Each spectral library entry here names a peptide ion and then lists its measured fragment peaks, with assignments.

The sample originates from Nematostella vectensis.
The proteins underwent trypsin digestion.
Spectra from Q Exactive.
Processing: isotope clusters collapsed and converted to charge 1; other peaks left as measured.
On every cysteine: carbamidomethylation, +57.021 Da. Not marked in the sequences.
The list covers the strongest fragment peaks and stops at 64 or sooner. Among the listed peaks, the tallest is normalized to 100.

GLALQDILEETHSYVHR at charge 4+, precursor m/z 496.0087
1270.615,100 = y_10
143.118,72 = a_2
1157.534,65 = y_9
661.341,61 = y_5
1139.521,56 = y_9-H2O
798.399,53 = y_6
899.447,44 = y_7
171.113,35 = b_2
1028.492,35 = y_8
1498.733,34 = y_12
242.150,33 = b_3
175.119,32 = y_1
1609.762,30 = y_13-NH3
157.134,28 = internal LA-CO
1010.476,24 = y_8-H2O
574.307,22 = y_4
312.180,22 = y_2
147.047,21
418.771,21
357.176,21 = internal LQD
991.490,20
244.093,17 = internal QD
1608.778,16 = y_13-H2O
1383.705,16 = y_11
1121.512,14
411.247,14 = y_3
243.134,14 = internal LE
428.212,14 = internal ALQD
185.129,14 = internal LA
201.124,14 = internal DI-CO
1252.608,13 = y_10-H2O
215.138,13 = internal LE-CO
475.313,12
699.479,11
199.181,11
147.113,10
1626.783,10 = y_13
229.118,9 = internal DI
197.128,8
598.320,8 = b_6
355.234,8 = b_4
765.487,7
239.114,7 = internal TH
340.150,7
780.390,7 = y_6-H2O
513.303,6
470.262,6 = internal LQDI
226.082,6
251.150,6
634.366,5
294.154,5
960.450,5
244.165,5
223.107,5
617.801,5
713.363,5
342.203,5 = internal DIL
191.073,5
881.435,4 = y_7-H2O
169.134,3
407.237,3
530.930,3
145.068,3
235.108,3
Chance of being right: 99%